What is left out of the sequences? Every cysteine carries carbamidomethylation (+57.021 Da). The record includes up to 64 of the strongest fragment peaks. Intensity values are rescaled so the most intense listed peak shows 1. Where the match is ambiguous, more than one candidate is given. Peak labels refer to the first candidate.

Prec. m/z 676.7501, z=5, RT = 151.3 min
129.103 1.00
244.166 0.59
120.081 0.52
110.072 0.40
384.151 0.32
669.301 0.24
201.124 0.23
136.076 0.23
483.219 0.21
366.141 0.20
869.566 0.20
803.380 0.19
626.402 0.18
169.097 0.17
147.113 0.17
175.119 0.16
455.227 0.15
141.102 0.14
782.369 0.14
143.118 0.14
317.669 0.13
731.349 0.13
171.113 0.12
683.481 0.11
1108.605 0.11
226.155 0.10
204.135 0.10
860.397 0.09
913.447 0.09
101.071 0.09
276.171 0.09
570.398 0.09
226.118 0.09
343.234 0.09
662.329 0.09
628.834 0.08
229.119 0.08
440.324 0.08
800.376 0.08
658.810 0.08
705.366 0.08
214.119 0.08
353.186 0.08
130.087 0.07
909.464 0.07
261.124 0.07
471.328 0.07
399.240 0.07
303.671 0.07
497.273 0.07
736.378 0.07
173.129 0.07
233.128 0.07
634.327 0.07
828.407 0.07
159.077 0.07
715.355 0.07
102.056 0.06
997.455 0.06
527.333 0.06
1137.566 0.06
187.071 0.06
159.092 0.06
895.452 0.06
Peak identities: 101.071 imm. Q | 102.056 imm. E | 110.072 imm. H | 120.081 imm. F | 129.103 y1-H2O | 130.087 y1-NH3 | 136.076 imm. Y | 141.102 a2 | 147.113 y1 | 169.097 b2 | 204.135 y2 | 317.669 b6^2 | 353.186 b7^2 | 497.273 b5 | 634.327 b6 | 705.366 b7 | 909.464 y8 | 1137.566 y10
Best hit: PAVTQHAPYFKGTAVVNGEFKDLSLDDFKGK (90%)
Calculated monoisotopic mass: 3378.7248 Da; Precursor mass error: -3.2 ppm; Measured neutral mass: 3378.714 Da

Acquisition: The sample derives from Homo sapiens. Spectra were acquired by HCD fragmentation.